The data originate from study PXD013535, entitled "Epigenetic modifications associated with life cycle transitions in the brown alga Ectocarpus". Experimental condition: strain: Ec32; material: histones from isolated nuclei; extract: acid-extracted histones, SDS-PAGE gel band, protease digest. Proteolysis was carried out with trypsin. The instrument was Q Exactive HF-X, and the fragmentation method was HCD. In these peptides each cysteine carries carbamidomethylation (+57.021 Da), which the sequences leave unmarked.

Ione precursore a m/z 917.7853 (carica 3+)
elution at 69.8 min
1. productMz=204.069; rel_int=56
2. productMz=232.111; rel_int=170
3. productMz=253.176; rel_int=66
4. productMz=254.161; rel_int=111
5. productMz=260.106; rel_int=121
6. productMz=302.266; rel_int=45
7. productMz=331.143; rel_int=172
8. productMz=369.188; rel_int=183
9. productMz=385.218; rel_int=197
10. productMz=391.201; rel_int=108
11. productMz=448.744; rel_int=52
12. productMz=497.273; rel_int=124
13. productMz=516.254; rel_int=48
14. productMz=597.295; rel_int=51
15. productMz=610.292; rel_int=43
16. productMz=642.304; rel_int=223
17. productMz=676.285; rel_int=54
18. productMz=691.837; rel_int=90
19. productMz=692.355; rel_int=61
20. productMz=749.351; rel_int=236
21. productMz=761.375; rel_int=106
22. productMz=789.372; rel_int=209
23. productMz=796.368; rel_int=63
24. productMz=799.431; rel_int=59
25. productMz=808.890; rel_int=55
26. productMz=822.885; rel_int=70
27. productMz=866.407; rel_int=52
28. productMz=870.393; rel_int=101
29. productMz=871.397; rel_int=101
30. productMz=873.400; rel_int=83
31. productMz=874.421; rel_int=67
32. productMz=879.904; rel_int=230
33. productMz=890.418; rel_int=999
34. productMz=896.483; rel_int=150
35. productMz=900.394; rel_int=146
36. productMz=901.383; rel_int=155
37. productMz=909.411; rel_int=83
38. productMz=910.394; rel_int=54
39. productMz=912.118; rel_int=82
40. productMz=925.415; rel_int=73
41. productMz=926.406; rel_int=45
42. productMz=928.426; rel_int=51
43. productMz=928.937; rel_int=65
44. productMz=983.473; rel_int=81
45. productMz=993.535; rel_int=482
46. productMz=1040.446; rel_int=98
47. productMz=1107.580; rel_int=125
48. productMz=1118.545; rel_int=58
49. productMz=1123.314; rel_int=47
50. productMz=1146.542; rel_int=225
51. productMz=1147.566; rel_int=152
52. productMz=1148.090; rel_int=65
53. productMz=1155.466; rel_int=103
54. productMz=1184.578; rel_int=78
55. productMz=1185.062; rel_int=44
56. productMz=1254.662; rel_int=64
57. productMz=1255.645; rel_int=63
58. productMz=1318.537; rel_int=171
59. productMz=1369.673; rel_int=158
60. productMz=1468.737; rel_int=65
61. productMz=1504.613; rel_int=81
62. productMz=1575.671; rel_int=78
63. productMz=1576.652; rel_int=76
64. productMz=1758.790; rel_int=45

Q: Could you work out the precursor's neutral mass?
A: That works out to 2750.334 Da: (m/z − 1.00728) × 3.

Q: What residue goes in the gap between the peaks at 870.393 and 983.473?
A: A difference of 113.080 is observed; it matches leucine or isoleucine (L/I), residue mass 113.084.

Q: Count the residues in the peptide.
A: Residue count: 24.

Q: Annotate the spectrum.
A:
b7-H2O²⁺ 369.188
b3 385.218
y8²⁺ 448.744
y9²⁺ 497.273
b5 597.295
b11²⁺ 642.304
b12²⁺ 691.837
b13²⁺ 749.351
y7 799.431
b14²⁺ 822.885
b8 870.393
b15-NH3²⁺ 871.397
b15²⁺ 879.904
y8 896.483
precursor-NH3³⁺ 912.118
b16²⁺ 928.426
b9 983.473
y9 993.535
y10 1107.580
a10 1118.545
b10 1146.542
y11 1254.662
y12 1369.673
y13 1468.737
b15 1758.790

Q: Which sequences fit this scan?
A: RLDPDTGDIYHVDFNPPPAEIVDR
Certainty: 99%